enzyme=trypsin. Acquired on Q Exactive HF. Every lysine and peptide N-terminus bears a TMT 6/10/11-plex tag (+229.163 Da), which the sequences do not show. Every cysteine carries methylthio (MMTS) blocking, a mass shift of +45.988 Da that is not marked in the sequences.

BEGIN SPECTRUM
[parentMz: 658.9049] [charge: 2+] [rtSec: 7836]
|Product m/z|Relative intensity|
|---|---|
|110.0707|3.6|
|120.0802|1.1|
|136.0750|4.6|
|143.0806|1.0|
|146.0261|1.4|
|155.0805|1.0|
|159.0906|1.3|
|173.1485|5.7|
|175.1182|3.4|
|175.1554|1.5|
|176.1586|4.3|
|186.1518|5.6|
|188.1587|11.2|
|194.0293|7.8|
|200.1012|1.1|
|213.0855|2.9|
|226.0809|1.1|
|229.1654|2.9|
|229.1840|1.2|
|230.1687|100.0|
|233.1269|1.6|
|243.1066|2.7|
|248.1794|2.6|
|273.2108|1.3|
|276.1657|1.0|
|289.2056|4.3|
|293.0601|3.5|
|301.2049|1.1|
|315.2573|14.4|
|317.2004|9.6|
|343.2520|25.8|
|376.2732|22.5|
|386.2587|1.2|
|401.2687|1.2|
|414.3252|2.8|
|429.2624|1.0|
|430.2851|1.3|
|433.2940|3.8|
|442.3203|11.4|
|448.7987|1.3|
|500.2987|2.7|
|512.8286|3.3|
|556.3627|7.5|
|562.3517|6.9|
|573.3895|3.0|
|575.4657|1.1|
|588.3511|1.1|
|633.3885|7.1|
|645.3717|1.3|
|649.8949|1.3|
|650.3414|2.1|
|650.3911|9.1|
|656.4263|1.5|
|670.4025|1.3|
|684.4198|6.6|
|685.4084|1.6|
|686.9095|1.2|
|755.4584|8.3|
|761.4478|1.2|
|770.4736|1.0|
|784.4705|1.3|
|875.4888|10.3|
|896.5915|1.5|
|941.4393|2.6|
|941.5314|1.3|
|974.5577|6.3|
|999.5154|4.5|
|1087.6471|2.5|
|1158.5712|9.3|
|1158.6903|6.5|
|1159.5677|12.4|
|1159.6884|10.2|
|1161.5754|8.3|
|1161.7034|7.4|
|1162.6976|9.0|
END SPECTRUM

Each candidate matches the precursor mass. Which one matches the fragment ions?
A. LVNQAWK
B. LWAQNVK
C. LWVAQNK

Answer: A
Tally of matched b and y ions: 12 for A, 4 for B and 4 for C.

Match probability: 0.99
Interpreted peaks: 376.2732: y1 +K, 562.3517: y2 +W, 633.3885: y3 +A, 761.4478: y4 +Q, 875.4888: y5 +N, 974.5577: y6 +V, 343.2520: b1 +L, 442.3203: b2 +V, 556.3627: b3 +N, 684.4198: b4 +Q, 755.4584: b5 +A, 941.5314: b6 +W, 315.2573: a1, 414.3252: a2, 656.4263: a4, 649.8949: parent-H2O++, 650.3911: parent-NH3++, 159.0906: imm. W, 230.1687: intact tag